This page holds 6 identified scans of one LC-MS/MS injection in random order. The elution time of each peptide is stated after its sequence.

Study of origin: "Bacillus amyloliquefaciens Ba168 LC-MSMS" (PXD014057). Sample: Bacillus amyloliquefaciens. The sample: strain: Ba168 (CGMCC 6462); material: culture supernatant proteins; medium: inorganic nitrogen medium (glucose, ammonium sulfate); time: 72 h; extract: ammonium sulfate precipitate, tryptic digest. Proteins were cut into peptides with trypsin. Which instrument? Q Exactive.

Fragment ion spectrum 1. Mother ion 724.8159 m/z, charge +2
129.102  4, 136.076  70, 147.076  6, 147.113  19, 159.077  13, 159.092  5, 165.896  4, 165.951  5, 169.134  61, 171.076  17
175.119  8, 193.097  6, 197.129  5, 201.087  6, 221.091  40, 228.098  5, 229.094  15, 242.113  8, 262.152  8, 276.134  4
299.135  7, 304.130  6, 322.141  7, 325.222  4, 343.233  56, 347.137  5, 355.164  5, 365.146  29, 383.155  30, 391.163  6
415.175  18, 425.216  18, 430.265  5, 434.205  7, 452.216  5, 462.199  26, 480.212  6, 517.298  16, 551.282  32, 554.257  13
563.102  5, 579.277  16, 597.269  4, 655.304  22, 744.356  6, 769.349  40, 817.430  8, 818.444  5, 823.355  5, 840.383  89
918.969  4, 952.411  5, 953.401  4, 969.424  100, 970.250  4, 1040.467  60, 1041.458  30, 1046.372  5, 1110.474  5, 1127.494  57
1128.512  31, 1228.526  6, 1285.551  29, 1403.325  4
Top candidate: YGTSAEANTEYSR
Certainty: very high
Peak annotations:
136.076,immonium Y
159.077,internal GT
175.119,y1
193.097,a2
201.087,internal AE
221.091,b2
262.152,y2
304.130,b3-H2O
322.141,b3
391.163,b4-H2O
425.216,y3
452.216,a5
462.199,b5-H2O
480.212,b5
554.257,y4
655.304,y5
769.349,y6
823.355,y7-NH3
840.383,y7
952.411,y8-NH3
969.424,y8
1040.467,y9
1110.474,y10-NH3
1127.494,y10
1228.526,y11
1285.551,y12
RT (min): 23.2

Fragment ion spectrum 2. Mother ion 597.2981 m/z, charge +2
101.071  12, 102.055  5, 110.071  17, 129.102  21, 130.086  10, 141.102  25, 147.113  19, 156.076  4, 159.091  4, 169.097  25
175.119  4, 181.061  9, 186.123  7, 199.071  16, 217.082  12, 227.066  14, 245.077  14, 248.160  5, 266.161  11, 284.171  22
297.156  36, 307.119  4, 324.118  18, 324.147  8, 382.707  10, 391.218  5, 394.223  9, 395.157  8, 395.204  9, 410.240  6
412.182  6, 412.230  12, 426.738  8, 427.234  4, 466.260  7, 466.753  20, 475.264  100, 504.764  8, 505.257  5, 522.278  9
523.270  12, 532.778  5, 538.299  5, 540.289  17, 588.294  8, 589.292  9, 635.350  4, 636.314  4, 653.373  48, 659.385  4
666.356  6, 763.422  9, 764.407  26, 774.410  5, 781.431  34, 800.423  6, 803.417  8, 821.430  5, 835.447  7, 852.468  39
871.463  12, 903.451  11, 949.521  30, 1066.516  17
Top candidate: EDPAQLQQHK
Certainty: very high
Peak annotations:
101.071,immonium Q
102.055,a1
110.071,immonium H
129.102,y1-H2O
130.086,y1-NH3
141.102,internal PA-CO
147.113,y1
169.097,internal PA
217.082,a2
227.066,b2-H2O
245.077,b2
266.161,y2-H2O
284.171,y2
297.156,internal PAQ
324.118,b3-H2O
382.707,y6-NH3^2
391.218,y6^2
394.223,y3-H2O
395.157,b4-H2O
395.204,y3-NH3
410.240,internal PAQL
412.182,internal DPAQ
412.230,y3
426.738,y7^2
466.753,y8-NH3^2
475.264,y8^2
522.278,y4-H2O
532.778,y9^2
538.299,internal PAQLQ
540.289,y4
588.294,precursor-H2O^2
653.373,y5
666.356,internal PAQLQQ
764.407,y6-NH3
781.431,y6
835.447,y7-NH3
852.468,y7
949.521,y8
RT (min): 16.7

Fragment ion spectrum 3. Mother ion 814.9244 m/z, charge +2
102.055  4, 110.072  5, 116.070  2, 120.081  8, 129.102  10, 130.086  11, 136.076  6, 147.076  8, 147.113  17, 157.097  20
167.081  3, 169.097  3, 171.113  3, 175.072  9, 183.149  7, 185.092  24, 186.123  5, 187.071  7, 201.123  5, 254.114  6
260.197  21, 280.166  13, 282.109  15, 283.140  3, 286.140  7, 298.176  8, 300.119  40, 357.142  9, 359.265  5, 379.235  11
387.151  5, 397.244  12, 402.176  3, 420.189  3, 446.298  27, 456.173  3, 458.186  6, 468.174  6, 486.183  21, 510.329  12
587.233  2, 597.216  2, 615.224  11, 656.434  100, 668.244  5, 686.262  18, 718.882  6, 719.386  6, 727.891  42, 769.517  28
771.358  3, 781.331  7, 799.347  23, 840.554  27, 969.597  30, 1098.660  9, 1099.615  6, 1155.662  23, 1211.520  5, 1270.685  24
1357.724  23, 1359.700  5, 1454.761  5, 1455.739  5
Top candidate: SSPSDGEEALPISVLK
Certainty: very high
Peak annotations:
102.055,immonium E
129.102,y1-H2O
130.086,y1-NH3
147.076,a2
147.113,y1
157.097,internal SP-CO
167.081,internal SP-H2O
175.072,b2
185.092,internal SP
187.071,internal GE
201.123,internal IS
254.114,b3-H2O
260.197,y2
280.166,internal PIS-H2O
282.109,internal PSD-H2O
298.176,internal PIS
300.119,internal PSD
357.142,internal PSDG
359.265,y3
387.151,internal SPSD
397.244,internal PISV
446.298,y4
456.173,b5-H2O
486.183,internal PSDGE
510.329,internal PISVL
615.224,internal PSDGEE
656.434,y6
718.882,y14-H2O^2
719.386,y14-H2O^2 isotope
727.891,y14^2
769.517,y7
840.554,y8
969.597,y9
1155.662,y11
1270.685,y12
1357.724,y13
1454.761,y14
RT (min): 54.1

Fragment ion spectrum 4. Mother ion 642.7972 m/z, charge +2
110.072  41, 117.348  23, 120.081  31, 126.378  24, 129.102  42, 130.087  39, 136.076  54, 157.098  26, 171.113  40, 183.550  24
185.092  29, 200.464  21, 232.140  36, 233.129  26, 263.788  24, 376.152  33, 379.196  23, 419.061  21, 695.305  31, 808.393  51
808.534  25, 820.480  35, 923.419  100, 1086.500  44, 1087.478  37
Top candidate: TPYDIFSNDGR
Certainty: very high
Peak annotations:
120.081,immonium F
136.076,immonium Y
171.113,a2
232.140,y2
376.152,internal PYD
695.305,y6
808.393,y7
923.419,y8
RT (min): 52.7

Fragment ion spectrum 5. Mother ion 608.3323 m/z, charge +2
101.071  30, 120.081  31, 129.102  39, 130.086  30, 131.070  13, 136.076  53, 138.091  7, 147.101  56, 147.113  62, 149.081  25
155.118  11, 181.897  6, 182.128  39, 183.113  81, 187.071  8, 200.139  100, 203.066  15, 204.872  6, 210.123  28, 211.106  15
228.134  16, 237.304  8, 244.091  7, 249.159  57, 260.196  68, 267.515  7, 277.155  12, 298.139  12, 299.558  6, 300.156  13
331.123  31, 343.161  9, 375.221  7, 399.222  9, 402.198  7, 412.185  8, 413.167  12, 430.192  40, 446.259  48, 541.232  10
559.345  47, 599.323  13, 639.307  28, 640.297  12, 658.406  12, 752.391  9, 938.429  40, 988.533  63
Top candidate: QVSDQVIADIK
Certainty: very high
Peak annotations:
101.071,a1
129.102,y1-H2O
130.086,y1-NH3
147.113,y1
187.071,internal AD
200.139,a2
203.066,internal SD
210.123,b2-H2O
211.106,b2-NH3
228.134,b2
244.091,internal DQ
260.196,y2
298.139,b3-NH3
300.156,internal IAD
331.123,internal SDQ
343.161,internal DQV
375.221,y3
399.222,internal VIAD
402.198,a4
412.185,b4-H2O
413.167,b4-NH3
430.192,b4
446.259,y4
541.232,b5-NH3
559.345,y5
599.323,precursor-H2O^2
639.307,b6-H2O
640.297,b6-NH3
658.406,y6
752.391,b7-H2O
988.533,y9
RT (min): 47.4

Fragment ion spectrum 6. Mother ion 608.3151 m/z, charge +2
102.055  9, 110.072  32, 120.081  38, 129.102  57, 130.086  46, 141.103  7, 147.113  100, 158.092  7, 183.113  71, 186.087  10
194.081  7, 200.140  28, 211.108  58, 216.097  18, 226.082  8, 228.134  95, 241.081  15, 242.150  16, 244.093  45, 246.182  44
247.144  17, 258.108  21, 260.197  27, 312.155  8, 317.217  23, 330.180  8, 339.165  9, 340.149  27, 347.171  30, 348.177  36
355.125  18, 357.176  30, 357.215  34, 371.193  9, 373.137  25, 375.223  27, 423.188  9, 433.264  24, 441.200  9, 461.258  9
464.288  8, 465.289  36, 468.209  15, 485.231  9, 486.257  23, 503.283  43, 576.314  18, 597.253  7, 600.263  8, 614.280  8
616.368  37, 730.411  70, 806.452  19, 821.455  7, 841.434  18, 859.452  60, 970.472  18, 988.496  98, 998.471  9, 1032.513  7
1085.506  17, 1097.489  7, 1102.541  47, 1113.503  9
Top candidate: LNEENLQEVK
Certainty: very high
Peak annotations:
102.055,immonium E
129.102,y1-H2O
130.086,y1-NH3
147.113,y1
200.140,a2
211.108,b2-NH3
216.097,internal NE-CO
226.082,internal NE-H2O
228.134,b2
242.150,internal LQ
244.093,internal NE
246.182,y2
258.108,internal QE
339.165,b3-H2O
340.149,b3-NH3
355.125,internal NEE-H2O
357.176,b3
357.215,y3-H2O
371.193,internal LQE
373.137,internal NEE
375.223,y3
468.209,b4-H2O
486.257,y4-NH3
503.283,y4
600.263,b5
616.368,y5
730.411,y6
859.452,y7
988.496,y8
1085.506,y9-NH3
1102.541,y9
RT (min): 32.8